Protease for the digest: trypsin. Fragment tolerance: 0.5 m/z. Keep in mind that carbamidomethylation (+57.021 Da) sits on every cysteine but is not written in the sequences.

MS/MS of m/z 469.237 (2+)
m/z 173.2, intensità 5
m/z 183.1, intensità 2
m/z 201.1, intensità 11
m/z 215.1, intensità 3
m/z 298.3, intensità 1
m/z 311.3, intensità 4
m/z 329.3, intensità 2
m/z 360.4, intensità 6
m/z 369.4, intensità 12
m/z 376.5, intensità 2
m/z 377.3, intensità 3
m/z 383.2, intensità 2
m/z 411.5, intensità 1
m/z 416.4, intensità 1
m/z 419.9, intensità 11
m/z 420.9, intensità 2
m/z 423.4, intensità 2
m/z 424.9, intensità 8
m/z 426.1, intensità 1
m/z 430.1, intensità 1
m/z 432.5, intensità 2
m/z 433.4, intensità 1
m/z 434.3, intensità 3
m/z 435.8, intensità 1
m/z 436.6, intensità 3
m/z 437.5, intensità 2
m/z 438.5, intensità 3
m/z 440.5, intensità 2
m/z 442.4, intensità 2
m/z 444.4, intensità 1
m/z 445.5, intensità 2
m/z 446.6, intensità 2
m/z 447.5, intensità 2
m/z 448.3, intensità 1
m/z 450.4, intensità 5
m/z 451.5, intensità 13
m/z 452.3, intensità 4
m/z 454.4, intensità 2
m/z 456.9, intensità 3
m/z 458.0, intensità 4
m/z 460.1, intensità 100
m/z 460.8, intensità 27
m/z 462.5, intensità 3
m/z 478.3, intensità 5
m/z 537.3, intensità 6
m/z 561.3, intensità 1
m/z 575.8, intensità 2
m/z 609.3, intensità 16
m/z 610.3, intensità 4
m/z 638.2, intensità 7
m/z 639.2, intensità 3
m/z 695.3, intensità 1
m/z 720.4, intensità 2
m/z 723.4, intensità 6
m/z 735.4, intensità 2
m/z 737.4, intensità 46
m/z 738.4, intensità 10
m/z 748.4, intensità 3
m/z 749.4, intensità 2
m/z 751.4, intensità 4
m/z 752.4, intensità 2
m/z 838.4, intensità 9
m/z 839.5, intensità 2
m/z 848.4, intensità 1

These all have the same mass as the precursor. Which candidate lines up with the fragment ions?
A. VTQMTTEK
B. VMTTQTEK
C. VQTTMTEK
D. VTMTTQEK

Option A. Totals of matched b and y ions: 11 for A, 5 for B, 7 for C and 6 for D.

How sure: very high, 99%
Fragment annotation:
ion	m/z
a2	173.2
b2	201.1
b3-H2O	311.3
y6^2	369.4
y3	377.3
y7^2	419.9
precursor-H2O^2	460.1
y4	478.3
y5	609.3
y5 isotope	610.3
y6-NH3	720.4
y6	737.4
y6 isotope	738.4
y7	838.4
y7 isotope	839.5